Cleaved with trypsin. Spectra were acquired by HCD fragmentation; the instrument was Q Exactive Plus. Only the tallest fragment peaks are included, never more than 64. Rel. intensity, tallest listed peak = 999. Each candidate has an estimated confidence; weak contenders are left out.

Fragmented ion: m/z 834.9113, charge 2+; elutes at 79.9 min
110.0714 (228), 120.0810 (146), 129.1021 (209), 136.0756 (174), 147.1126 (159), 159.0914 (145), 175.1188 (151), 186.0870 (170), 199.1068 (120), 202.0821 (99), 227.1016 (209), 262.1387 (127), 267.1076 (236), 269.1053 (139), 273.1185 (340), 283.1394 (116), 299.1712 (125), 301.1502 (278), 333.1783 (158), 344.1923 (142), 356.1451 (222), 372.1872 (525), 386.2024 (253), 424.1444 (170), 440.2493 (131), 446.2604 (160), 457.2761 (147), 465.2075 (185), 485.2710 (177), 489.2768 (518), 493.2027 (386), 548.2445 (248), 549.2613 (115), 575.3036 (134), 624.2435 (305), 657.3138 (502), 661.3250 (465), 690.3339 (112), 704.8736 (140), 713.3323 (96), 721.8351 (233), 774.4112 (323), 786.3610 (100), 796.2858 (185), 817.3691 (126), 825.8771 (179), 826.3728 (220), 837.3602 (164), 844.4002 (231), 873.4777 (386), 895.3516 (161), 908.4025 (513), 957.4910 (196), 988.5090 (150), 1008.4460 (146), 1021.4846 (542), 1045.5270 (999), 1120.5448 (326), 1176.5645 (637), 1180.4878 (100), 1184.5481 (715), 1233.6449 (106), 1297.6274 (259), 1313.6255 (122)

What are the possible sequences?
VSNALYLAM(ox)DELADK (prob. 0.99)

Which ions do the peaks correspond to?
y1-H2O (129.1021) | Y immonium (136.0756) | y1 (147.1126) | y2 (262.1387) | internal SNA (273.1185) | b3-H2O (283.1394) | internal NAL (299.1712) | b3 (301.1502) | y3 (333.1783) | a4 (344.1923) | b4 (372.1872) | internal SNAL (386.2024) | y4 (446.2604) | a5 (457.2761) | b5 (485.2710) | y5 (575.3036) | y6 (690.3339) | y7 (837.3602) | y8-CH4SO (844.4002) | y8 (908.4025) | y9-CH4SO (957.4910) | y9 (1021.4846) | y10-CH4SO (1120.5448) | y10 (1184.5481) | y11 (1297.6274)

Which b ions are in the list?
b3, b4 and b5.

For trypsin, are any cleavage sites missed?
The peptide contains none.

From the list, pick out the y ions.
y1, y2, y3, y4, y5, y6, y7, y8, y9, y10 and y11.

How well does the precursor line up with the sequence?
The deviation from the calculated m/z of 834.9111 is +0.2 ppm.